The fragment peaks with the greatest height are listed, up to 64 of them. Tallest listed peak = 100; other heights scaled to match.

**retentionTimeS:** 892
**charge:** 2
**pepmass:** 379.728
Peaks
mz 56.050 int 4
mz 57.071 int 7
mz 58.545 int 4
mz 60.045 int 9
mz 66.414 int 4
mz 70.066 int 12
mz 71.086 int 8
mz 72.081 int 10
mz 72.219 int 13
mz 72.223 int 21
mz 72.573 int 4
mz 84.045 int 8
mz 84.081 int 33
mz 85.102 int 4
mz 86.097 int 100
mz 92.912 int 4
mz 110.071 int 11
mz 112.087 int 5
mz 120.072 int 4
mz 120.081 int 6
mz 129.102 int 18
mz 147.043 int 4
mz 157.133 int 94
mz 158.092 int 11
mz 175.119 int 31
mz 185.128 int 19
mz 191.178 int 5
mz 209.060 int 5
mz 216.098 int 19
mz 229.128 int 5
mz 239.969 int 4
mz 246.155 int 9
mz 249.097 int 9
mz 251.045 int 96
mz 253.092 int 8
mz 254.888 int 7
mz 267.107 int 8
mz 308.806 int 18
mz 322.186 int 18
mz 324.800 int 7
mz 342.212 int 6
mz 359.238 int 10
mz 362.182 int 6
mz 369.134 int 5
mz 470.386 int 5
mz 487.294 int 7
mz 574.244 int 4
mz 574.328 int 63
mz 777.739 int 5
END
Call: AISQLAR - 99%
From protein: Serine acetyltransferase (cysE, A0A0K2GG70) | Species: Nitrospira moscoviensis
Annotated peaks: 86.097 -> immonium L/I, 157.133 -> a2, 574.328 -> y5, 175.119 -> y1, 216.098 -> int(SQ), 185.128 -> b2, 158.092 -> y1-NH3, 359.238 -> y3, 246.155 -> y2, 60.045 -> immonium S, 84.045 -> immonium Q-NH3, 487.294 -> y4, 342.212 -> y3-NH3, 229.128 -> y2-NH3, 112.087 -> immonium R-NH3

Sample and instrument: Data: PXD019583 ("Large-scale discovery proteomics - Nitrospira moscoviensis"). Biological source: Nitrospira moscoviensis. Sample conditions: run type: fraction series; strain: M-1; genome: NZ_CP011801.1; material: cells; medium: NOB mineral salts medium with nitrite; setting: membrane bioreactor, steady state; extract: soluble protein fraction, high pH reversed-phase fractionated; fraction: high pH fraction 8. Proteins were cut into peptides with trypsin. The instrument in this experiment was Q Exactive.